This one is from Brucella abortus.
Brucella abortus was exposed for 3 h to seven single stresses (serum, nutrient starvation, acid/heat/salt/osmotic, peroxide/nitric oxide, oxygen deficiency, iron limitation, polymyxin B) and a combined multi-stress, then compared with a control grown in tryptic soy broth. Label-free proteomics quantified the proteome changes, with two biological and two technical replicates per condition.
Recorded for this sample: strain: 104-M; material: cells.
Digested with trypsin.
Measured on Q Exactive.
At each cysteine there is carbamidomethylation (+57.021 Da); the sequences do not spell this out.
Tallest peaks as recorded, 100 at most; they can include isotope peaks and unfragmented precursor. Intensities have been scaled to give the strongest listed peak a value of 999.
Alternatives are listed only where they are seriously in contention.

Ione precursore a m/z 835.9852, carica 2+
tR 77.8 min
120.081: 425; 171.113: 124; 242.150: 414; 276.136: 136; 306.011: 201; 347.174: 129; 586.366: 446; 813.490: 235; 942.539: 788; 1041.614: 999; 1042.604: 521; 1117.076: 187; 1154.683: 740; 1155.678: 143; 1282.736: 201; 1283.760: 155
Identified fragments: y5 = 586.366, y7 +NL = 813.490, y8 +E = 942.539, y9 +V = 1041.614, y10 +I = 1154.683, y11 +Q = 1282.736, b2 +GL = 171.113, b3 +A = 242.150, int(FQ) = 276.136, int(AFQ) = 347.174, Imm-F = 120.081, y10 isotope = 1155.678
Sequence: GLAFQIVENLGILQR (prob. 99%)
Theoretical neutral mass: 1669.9515 Da
Precursor mass error: +2.6 ppm
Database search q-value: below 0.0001
Taxon: Brucella abortus
Observed mass: 1669.956 Da
Order not shown by the fragments: G1-L2, N9-L10, G11-R15